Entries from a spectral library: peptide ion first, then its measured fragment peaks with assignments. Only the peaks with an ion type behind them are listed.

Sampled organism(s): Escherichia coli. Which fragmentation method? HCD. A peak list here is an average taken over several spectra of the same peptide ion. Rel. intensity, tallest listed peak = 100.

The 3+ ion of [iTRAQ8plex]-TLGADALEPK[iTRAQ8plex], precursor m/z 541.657
102.056 27 immonium E
244.095 14 int GAD
274.690 59 y2^2
305.212 17 tag ion
315.133 3 int GADA
357.180 8 int LGAD
406.265 25 b1
451.319 61 y1
491.355 4 a2
501.336 6 b2-H2O
519.346 20 b2
530.361 3 y2-H2O
548.373 100 y2
576.368 25 b3
647.407 11 b4
659.408 8 y3-H2O
660.401 3 y3-H2O+i
677.419 4 y3
744.421 4 b5-H2O
762.433 88 b5
805.475 7 a6
833.471 66 b6
918.559 3 a7
946.556 12 b7
1075.600 4 b8
Chance of being right: 0.99

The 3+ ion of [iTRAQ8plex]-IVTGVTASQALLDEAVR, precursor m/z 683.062
101.072 33 immonium Q
102.056 8 immonium E
129.103 14 int GV-CO
141.067 8 int TG-H2O
145.100 23 int TA-CO
155.083 9 int TA-H2O
157.098 6 int GV
157.135 8 int AL-CO
158.094 13 y1-NH3
159.078 12 int TG
172.109 5 int QA-CO
173.094 18 int TA
175.120 67 y1
183.115 16 int VT-H2O
185.130 7 int AL
198.089 6 int SQ-H2O
200.105 7 int QA
201.125 12 int VT
216.100 29 int SQ
229.120 9 int LD
240.136 23 int VTG-H2O
245.079 10 int DE
257.163 11 y2-NH3
258.146 9 int VTG
269.126 7 int ASQ-H2O
274.189 11 y2
287.137 18 int ASQ
305.212 26 tag ion
316.116 12 int DEA
328.201 6 y3-NH3
345.228 26 y3
358.168 7 int LDE
390.302 12 a1
418.297 100 b1
429.203 7 int LDEA
456.261 6 y4-H2O
474.271 62 y4
517.369 56 b2
589.299 52 y5
600.405 9 b3-H2O
618.417 26 b3
657.427 9 b4-H2O
675.437 75 b4
702.384 64 y6
746.511 10 a5
774.507 52 b5
815.469 60 y7
857.544 28 b6-H2O
875.557 20 b6
886.507 63 y8
928.583 7 b7-H2O
946.591 10 b7
997.541 12 y9-NH3
1014.563 18 y9
1033.624 6 b8
1101.600 26 y10
1172.638 10 y11
1273.686 8 y12
Chance of being right: 0.99

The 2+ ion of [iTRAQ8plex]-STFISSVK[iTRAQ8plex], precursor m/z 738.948
305.211 86 tag ion
364.249 8 a1
392.244 53 b1
451.319 100 y1
475.282 17 b2-H2O
493.294 33 b2
550.385 19 y2
612.369 25 a3
622.351 19 b3-H2O
637.420 20 y3
640.362 64 b3
724.451 44 y4
753.446 49 b4
822.469 12 b5-H2O
837.536 22 y5
840.475 19 b5
909.498 31 b6-H2O
927.506 19 b6
1008.570 16 b7-H2O
1026.578 10 b7
1085.657 12 y7
Chance of being right: 0.99

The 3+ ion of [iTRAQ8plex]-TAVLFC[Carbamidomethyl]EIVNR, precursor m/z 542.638
102.056 18 immonium E
133.044 25 immonium C(cam)
158.094 6 y1-NH3
175.121 35 y1
185.167 6 int VL-CO
213.162 3 int VL
214.121 4 int VN
215.141 7 int EI-CO
233.167 9 int LF-CO
243.136 6 int EI
261.162 3 int LF
262.087 9 int C[Carbamidomethyl]E-CO
272.138 20 y2-NH3
289.164 16 y2
290.083 25 int C[Carbamidomethyl]E
305.212 13 tag ion
308.108 8 int FC[Carbamidomethyl]
371.207 7 y3-NH3
388.237 38 y3
403.168 14 int C[Carbamidomethyl]EI
406.261 25 b1
437.154 9 int FC[Carbamidomethyl]E
449.303 11 a2
459.288 19 b2-H2O
477.299 91 b2
484.294 3 y4-NH3
501.319 39 y4
548.374 28 a3
549.386 8 a3+i
550.238 3 int LFC[Carbamidomethyl]E
558.361 4 b3-H2O
576.369 100 b3
612.351 6 y5-H2O
630.364 38 y5
661.462 4 a4
689.454 39 b4
773.371 4 y6-NH3
790.395 52 y6
937.465 30 y7
1050.551 8 y8
Chance of being right: 0.99

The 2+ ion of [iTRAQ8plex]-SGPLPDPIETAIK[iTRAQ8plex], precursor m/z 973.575
305.210 11 tag ion
340.187 10 int PIE
392.240 53 b1
423.224 23 int PLPD
431.250 6 b2-H2O
449.266 40 b2
451.317 90 y1
538.333 7 y7^2
546.316 7 b3
564.399 25 y2
631.406 39 a4
635.436 9 y3
659.402 69 b4
736.485 12 y4
853.473 7 b6-H2O
871.478 100 b6
1075.658 50 y7
1287.730 30 y9
1554.888 7 y12
Chance of being right: 0.99